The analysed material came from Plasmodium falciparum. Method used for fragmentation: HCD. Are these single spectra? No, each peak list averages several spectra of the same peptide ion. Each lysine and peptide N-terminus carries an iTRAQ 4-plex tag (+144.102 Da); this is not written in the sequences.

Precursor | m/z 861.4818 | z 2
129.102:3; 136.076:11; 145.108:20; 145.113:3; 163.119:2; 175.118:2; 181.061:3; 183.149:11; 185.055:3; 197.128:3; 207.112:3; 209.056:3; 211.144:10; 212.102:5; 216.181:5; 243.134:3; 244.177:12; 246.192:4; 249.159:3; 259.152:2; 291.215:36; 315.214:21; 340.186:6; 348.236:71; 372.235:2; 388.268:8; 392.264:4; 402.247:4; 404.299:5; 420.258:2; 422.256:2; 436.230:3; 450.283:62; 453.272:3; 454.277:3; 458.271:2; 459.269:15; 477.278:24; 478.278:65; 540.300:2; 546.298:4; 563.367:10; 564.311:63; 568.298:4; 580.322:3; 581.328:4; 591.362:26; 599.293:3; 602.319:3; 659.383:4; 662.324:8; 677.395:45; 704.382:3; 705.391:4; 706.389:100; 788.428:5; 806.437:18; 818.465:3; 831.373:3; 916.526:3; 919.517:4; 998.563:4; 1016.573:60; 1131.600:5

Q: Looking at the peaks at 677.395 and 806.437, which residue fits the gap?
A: gap=129.042; residue=glutamate (E); residue mass=129.043

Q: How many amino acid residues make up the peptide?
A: 13 residues long.

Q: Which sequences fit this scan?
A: {"VAYLDPLELSEGK": "very high"}

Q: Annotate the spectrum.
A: 291.215 [y1]; 348.236 [y2]; 477.278 [y3]; 564.311 [y4]; 677.395 [y5]; 806.437 [y6]; 919.517 [y7]; 1016.573 [y8]; 1131.600 [y9]; 704.382 [y11²⁺]; 244.177 [b1]; 315.214 [b2]; 478.278 [b3]; 591.362 [b4]; 706.389 [b5]; 916.526 [b7]; 459.269 [y3-H2O]; 546.298 [y4-H2O]; 659.383 [y5-H2O]; 788.428 [y6-H2O]; 998.563 [y8-H2O]; 216.181 [a1]; 450.283 [a3]; 563.367 [a4]; 183.149 [internal PL-CO]; 211.144 [internal PL]; 243.134 [internal LE]; 340.186 [internal PLE]; 453.272 [internal PLEL]; 540.300 [internal PLELS]; 136.076 [immonium Y]; 145.108 [cleaved tag]